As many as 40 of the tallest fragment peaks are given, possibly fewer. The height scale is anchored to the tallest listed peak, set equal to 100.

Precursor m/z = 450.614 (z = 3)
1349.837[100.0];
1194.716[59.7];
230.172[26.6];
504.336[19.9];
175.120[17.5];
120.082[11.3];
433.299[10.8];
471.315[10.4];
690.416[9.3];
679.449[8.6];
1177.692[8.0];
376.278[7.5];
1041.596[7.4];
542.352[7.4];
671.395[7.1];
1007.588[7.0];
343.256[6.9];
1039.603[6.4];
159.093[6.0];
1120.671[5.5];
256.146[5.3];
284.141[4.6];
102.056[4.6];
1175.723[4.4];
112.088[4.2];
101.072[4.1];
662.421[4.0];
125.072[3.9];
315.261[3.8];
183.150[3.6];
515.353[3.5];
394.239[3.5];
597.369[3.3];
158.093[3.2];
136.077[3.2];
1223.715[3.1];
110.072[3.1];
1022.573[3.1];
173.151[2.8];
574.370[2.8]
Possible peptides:
  (tmt)-IQAEFK(tmt)R | 0.98
Modifications: a TMT 6/10/11-plex tag on the N-terminus and a TMT 6/10/11-plex tag on K6; Formula: C56[13C]8H106N14[15N]2O15; Backbone bonds with an ion: 5 of 6; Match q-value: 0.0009; Neutral mass: 1348.820 Da; Stretches of unproven order: F5-K6
Fragment annotation:
mz,ion
175.120,y1
679.449,y3
1007.588,y6
343.256,b1
471.315,b2
542.352,b3
671.395,b4
1175.723,b6
158.093,y1-NH3
515.353,y2-NH3
662.421,y3-NH3
315.261,a1
1349.837,p
101.072,Imm-Q
102.056,Imm-E
112.088,Imm-R-NH3
120.082,Imm-F
230.172,tag ion

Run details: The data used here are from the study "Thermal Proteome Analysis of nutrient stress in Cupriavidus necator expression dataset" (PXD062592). Derived from Cupriavidus necator H16. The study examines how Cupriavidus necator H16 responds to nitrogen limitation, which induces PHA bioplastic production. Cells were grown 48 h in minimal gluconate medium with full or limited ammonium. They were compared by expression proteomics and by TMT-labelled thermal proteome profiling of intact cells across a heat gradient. Experimental condition: strain: H16; material: cells. The digest was prepared with trypsin. MS/MS acquired on Q Exactive. Fragments with a clear isotope pattern were recalculated as singly charged ions.